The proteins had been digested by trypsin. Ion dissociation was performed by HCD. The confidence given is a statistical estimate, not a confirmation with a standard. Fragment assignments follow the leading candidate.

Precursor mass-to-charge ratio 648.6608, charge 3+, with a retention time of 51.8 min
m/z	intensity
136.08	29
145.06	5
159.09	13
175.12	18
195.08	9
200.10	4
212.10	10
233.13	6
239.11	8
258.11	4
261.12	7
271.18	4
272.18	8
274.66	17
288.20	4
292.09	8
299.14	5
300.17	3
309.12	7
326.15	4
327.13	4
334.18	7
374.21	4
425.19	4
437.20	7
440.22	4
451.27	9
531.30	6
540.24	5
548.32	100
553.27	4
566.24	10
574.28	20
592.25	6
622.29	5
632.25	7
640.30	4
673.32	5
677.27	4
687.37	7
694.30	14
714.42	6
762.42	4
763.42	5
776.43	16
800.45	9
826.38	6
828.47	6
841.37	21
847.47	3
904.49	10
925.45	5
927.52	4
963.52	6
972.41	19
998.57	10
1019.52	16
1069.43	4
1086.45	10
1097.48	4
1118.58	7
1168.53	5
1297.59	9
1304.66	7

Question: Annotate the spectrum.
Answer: 175.12 = y1 +R, 288.20 = y2 +L, 451.27 = y3 +Y, 548.32 = y4 +P, 274.66 = y4²⁺, 776.43 = y6 +EV, 847.47 = y7 +A, 904.49 = y8 +G, 1019.52 = y9 +D, 1118.58 = y10 +V, 1304.66 = y11 +W, 145.06 = b2 +SG, 640.30 = b7, 826.38 = b8 +W, 925.45 = b9 +V, 1168.53 = b12 +DGA, 1297.59 = b13 +E, 271.18 = y2-NH3, 622.29 = b7-H2O, 540.24 = b11-H2O²⁺, 233.13 = internal PY-CO, 239.11 = internal TH, 258.11 = internal GAE, 261.12 = internal PY, 374.21 = internal PYL, 425.19 = internal THW, 136.08 = imm. Y, 159.09 = imm. W

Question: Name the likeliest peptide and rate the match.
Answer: SGTGVTHWVDGAEVPYLR, 99%
Apparently also in the isolation window: NPNMFQEMMR (2+), giving 212.10 = b2, 326.15 = b3, 437.20 = y3, 566.24 = y4, 694.30 = y5, 841.37 = y6, 972.41 = y7, 1086.45 = y8